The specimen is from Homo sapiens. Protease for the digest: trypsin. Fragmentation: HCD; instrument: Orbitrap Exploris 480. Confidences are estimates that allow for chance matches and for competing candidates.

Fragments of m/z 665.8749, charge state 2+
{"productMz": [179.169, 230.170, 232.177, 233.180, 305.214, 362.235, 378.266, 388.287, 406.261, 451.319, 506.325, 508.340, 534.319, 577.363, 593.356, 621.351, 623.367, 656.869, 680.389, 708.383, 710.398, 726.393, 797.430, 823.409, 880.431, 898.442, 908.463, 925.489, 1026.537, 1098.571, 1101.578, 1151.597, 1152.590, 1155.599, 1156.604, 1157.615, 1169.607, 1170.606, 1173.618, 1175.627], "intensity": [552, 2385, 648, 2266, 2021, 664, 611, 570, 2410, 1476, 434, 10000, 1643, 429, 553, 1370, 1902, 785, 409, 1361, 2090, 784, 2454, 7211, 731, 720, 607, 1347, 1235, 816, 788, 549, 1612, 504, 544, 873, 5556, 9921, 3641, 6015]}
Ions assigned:
y1+ +K[TMTpro]	451.319
y2+ +G	508.340
y3+ +D	623.367
y4+ +S	710.398
y5+ +S	797.430
y6+ +Q	925.489
b1+ +[TMTpro]-T	406.261
b2+ +Q	534.319
b3+ +S	621.351
b4+ +S	708.383
b5+ +D	823.409
b6+ +G	880.431
y6-NH3+	908.463
a1+	378.266
a2+	506.325
a3+	593.356
a4+	680.389
precursor-H2O++	656.869
cleaved tag	305.214
Top candidate: [TMTpro]-TQSSDGK[TMTpro]
Match confidence: 0.99
Not ruled out: none
Calculated monoisotopic mass: 1329.7385 Da | Precursor error: -2.5 ppm | Matched intensity: 49% | Bond coverage: 6 of 6 | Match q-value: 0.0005 | Protein match: Plasma kallikrein (KLKB1, P03952) | Organism: Homo sapiens | Order not shown by the fragments: none